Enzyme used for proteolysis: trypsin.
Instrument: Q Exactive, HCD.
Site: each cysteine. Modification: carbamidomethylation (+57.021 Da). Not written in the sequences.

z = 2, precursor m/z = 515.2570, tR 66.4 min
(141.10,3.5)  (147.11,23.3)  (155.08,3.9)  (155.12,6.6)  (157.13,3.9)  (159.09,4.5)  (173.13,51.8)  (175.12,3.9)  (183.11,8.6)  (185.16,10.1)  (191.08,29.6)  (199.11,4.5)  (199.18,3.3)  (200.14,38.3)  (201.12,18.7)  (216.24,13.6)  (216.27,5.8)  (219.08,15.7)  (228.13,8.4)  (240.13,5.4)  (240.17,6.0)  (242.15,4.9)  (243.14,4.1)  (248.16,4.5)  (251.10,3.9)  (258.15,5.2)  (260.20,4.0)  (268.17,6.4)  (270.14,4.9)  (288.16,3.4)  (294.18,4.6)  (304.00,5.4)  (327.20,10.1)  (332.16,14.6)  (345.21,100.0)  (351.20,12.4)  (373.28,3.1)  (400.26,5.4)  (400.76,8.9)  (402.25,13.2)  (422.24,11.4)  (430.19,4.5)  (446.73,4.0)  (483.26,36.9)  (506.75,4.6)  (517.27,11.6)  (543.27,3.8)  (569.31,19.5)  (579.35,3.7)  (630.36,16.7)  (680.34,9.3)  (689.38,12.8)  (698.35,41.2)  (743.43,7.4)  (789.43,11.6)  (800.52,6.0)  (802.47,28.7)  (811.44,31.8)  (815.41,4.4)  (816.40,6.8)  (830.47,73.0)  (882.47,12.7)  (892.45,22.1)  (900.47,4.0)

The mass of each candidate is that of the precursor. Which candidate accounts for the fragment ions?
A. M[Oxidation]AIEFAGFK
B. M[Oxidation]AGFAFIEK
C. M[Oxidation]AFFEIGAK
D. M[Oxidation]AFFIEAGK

The answer is A. The b and y ion matches total 10 for A, 4 for B, 4 for C and 4 for D.

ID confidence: almost certain
Identified fragments:
* 147.11 = y1
* 155.08 = b2-CH4SO
* 191.08 = a2
* 219.08 = b2
* 268.17 = b3-CH4SO
* 294.18 = y2
* 332.16 = b3
* 351.20 = y3
* 422.24 = y4
* 483.26 = precursor-CH4SO(2+)
* 506.75 = precursor-NH3(2+)
* 569.31 = y5
* 680.34 = y6-H2O
* 698.35 = y6
* 811.44 = y7
* 882.47 = y8